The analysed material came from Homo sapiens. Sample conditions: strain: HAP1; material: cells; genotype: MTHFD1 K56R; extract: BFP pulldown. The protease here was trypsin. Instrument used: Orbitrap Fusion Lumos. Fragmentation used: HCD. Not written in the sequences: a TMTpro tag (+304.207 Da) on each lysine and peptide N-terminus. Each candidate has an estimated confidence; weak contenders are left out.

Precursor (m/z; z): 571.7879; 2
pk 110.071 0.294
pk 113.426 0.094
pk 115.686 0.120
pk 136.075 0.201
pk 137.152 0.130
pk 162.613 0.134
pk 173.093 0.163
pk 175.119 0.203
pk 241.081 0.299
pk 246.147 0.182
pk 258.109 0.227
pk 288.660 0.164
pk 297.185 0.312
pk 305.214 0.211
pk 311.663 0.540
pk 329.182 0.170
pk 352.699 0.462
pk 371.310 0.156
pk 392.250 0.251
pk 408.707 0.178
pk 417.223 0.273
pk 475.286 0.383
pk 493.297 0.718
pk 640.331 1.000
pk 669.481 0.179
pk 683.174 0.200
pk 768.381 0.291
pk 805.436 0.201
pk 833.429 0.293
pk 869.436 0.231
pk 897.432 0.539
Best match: STM(+15.99)QELN
Chance of being right: 0.98
Molecular formula: C40[13C]7H80N10[15N]2O18S | Theoretical neutral mass: 1141.5610 Da | Bond coverage: 5 of 6 | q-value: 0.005 | Protein's organism: Homo sapiens | Neutral mass: 1141.561 Da | Specificity: one end was not made by the enzyme | Stretches of unproven order: L6-N7
Peak identities:
246.147: y2
305.214: intact tag
392.250: b1
475.286: b2-18
493.297: b2
640.331: b3
768.381: b4
869.436: a5
897.432: b5